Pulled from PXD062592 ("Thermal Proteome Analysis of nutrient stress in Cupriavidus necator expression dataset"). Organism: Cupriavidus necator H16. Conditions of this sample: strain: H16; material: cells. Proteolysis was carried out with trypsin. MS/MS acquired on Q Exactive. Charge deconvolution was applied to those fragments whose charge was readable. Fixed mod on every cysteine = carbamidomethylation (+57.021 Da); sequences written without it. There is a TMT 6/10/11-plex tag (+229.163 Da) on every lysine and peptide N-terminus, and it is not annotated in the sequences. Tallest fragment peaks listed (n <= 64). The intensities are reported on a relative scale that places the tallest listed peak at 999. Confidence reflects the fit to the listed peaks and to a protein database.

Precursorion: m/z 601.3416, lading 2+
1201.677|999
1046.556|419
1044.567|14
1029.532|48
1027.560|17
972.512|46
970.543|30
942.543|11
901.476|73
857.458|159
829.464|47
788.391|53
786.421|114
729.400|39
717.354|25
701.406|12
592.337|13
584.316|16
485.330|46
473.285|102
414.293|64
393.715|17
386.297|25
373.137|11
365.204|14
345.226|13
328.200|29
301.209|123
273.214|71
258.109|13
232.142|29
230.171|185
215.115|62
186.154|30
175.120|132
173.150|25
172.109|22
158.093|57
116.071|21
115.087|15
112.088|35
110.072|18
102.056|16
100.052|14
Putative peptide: ALADEGAIGR [firm, 99%]
Calculated monoisotopic mass: 1200.6665 Da; Explained intensity: 79%; From protein: Pyruvate dehydrogenase E1 component (pdhA, Q59097)
Assignments:
ion	m/z
imm. E	102.056
imm. R-NH3	112.088
y1-NH3	158.093
y1	175.120
y2-NH3	215.115
cleaved tag	230.171
y2	232.142
internal EGA	258.109
a1	273.214
b1	301.209
y3-NH3	328.200
y3	345.226
internal ADEG	373.137
a2	386.297
b2	414.293
y5	473.285
b3	485.330
y6-H2O	584.316
p-H2O++	592.337
a5	701.406
y7	717.354
b5	729.400
b6	786.421
y8	788.391
a7	829.464
b7	857.458
y9	901.476
a8	942.543
b8	970.543
b9	1027.560
p	1201.677